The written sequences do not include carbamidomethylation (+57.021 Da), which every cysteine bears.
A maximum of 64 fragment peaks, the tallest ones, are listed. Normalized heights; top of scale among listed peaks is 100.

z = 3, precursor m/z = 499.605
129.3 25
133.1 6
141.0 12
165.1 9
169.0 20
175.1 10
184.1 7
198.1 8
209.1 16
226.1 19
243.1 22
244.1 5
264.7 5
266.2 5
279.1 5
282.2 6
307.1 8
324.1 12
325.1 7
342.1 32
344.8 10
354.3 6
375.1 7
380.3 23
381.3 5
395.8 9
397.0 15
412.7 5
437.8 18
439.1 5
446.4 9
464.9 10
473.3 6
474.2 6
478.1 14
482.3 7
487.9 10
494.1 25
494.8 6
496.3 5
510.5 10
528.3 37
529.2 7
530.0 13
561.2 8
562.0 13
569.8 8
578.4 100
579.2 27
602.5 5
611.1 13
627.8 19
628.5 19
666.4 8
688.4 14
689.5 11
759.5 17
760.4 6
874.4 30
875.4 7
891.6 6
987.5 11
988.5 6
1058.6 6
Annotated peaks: 175.1 = y1, 528.3 = y4, 264.7 = y4++, 688.4 = y5, 344.8 = y5++, 759.5 = y6, 380.3 = y6++, 874.4 = y7, 437.8 = y7++, 987.5 = y8, 1058.6 = y9, 530.0 = y9++, 578.4 = y10++, 627.8 = y11++, 243.1 = b2, 342.1 = b3, 439.1 = b4, 226.1 = b2-NH3, 529.2 = y4 isotope, 760.4 = y6 isotope, 875.4 = y7 isotope, 988.5 = y8 isotope
What it could be:
1. NKVPALN[Deamidated]ACPQKR - confident
Modified residues: deamidation on N7; Chemical formula: C63H109N21O19S; Calculated mass: 1495.7929 Da; Backbone bonds with an ion: 9 of 12; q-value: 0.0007; Protein match: Small ribosomal subunit protein uS12 (rpsL, A9W4P6); Position in protein: 19-31; Species: Methylorubrum extorquens; Observed mass: 1495.793 Da

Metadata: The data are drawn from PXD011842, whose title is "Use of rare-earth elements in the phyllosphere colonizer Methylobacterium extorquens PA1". Taxonomy: Methylorubrum extorquens PA1. Recorded for this sample: strain: PA1; material: bacterial cells. The peptides result from digestion with trypsin. MS/MS on Orbitrap Fusion, fragmentation by HCD. Fragment tolerance: 0.5 m/z.